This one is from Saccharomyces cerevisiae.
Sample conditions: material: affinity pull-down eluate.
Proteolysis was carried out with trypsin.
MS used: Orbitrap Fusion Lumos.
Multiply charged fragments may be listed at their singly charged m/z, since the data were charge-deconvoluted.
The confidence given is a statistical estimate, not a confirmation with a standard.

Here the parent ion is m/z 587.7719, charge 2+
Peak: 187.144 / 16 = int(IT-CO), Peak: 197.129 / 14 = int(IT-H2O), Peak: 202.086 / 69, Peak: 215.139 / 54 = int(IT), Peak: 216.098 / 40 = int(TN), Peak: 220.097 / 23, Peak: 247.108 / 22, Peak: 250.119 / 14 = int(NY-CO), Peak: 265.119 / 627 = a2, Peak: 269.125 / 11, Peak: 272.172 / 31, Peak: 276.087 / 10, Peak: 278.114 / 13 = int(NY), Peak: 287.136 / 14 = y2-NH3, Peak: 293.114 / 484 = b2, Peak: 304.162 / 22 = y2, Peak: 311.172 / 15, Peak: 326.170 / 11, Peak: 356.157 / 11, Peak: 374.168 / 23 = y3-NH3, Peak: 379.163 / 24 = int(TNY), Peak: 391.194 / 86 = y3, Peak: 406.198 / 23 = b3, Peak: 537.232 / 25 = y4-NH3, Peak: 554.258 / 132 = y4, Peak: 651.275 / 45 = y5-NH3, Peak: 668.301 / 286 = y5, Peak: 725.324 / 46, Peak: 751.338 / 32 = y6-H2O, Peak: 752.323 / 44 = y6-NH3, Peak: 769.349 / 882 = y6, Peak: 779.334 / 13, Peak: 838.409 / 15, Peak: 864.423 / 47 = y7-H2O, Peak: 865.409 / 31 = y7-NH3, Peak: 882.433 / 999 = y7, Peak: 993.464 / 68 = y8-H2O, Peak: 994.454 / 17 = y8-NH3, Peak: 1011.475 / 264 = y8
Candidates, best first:
#1 YEITNYSER | very strong
Modified residues: none; From protein: Acetyl-CoA carboxylase (ACC1, Q00955); Neutral mass: 1173.529 Da; Specificity: one end was not made by the enzyme